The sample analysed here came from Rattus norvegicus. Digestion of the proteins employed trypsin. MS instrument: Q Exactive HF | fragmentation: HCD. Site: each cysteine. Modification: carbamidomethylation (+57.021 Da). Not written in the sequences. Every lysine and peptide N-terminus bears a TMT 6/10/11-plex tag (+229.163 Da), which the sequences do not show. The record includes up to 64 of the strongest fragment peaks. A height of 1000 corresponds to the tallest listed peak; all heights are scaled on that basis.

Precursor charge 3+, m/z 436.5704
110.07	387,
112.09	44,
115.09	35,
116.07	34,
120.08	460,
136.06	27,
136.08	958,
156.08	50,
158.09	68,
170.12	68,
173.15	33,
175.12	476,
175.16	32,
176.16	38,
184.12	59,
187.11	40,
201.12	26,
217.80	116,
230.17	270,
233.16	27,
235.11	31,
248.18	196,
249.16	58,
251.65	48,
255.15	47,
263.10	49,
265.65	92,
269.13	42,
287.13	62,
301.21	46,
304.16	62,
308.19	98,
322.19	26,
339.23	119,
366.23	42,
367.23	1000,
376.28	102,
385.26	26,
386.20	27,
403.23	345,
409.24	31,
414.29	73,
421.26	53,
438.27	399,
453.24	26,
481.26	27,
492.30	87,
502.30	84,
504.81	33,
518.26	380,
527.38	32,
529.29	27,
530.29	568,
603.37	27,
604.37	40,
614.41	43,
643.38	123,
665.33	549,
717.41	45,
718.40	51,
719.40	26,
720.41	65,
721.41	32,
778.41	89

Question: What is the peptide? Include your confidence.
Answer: HYLFDVQ(+0.98)R
Reliability: confident, 99%

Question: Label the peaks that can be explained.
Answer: 110.07: immonium H; 112.09: immonium R-NH3; 120.08: immonium F; 136.08: immonium Y; 158.09: y(1)-NH3; 175.12: y(1); 184.12: b(1)^2; 230.17: intact tag; 235.11: FD-CO internal; 263.10: FD internal; 265.65: b(2)^2; 287.13: y(2)-NH3; 304.16: y(2); 322.19: b(3)^2; 339.23: a(1); 367.23: b(1); 386.20: y(3)-NH3; 403.23: y(3); 453.24: b(5)^2; 502.30: a(2); 518.26: y(4); 530.29: b(2); 643.38: b(3); 665.33: y(5); 778.41: y(6)

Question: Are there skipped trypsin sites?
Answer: It has none.

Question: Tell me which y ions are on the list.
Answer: y1, y2, y3, y4, y5 and y6.

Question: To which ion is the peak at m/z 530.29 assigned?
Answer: The annotation at m/z 530.29 is b(2), which stands for the first 2 residues (HY), charge 1+.

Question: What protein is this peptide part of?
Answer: ATP synthase peripheral stalk subunit b, mitochondrial (Atp5pb, P19511), residues 164 to 171.